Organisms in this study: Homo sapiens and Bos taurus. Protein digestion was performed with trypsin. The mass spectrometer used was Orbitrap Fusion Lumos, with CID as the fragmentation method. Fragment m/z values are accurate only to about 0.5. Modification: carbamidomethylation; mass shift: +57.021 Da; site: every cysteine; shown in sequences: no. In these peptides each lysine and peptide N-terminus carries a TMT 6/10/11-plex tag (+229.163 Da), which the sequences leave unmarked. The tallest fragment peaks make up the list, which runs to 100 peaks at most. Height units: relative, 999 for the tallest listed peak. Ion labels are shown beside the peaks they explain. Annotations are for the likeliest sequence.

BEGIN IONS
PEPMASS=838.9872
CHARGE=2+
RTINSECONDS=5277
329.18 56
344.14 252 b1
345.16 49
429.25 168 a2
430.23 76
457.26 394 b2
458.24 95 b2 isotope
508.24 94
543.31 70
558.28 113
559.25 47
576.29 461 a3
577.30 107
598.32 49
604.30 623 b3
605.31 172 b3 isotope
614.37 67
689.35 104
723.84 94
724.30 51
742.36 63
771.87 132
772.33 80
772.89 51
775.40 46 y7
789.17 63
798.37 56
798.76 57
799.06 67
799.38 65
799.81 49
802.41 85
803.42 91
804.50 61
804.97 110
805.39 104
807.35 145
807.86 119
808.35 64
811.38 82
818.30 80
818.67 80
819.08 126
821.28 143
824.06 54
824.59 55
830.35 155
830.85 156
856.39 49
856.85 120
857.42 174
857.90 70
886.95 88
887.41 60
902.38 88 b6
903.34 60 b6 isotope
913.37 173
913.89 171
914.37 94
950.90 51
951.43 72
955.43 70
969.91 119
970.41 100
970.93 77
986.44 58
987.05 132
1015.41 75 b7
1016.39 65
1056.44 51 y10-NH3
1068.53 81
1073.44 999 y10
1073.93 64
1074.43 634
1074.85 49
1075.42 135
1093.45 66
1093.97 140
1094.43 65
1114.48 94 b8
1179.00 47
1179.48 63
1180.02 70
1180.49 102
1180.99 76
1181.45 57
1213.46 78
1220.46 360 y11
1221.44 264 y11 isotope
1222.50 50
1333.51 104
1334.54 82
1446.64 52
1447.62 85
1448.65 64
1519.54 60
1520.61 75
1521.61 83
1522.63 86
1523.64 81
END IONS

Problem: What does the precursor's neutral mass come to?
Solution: The calculation (m/z − 1.00728) × 2 returns 1675.960 Da.

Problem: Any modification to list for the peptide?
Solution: Negative.

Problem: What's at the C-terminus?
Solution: Arginine [R].

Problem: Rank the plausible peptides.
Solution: NLFPSNLVVAAFR
Match probability: 99%

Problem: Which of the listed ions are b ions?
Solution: b1, b2, b3, b6, b7 and b8.